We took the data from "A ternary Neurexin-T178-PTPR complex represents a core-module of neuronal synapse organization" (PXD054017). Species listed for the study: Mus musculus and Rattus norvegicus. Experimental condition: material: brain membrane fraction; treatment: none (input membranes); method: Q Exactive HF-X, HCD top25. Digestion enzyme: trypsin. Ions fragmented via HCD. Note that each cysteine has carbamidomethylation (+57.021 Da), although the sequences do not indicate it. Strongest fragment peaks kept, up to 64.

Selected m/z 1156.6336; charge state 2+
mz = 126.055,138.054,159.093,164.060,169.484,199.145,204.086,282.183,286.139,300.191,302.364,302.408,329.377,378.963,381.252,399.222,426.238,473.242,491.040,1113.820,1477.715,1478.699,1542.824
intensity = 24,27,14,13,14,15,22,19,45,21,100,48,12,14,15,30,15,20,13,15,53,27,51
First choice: VVTVLEEPFVMVAENILGQPK
ID confidence: 60%
Alternative assignments: n/a
Observed mass: 2311.253 Da
Annotated peaks:
1542.824  y14
199.145  b2
300.191  b3
282.183  b3-18
381.252  b4-18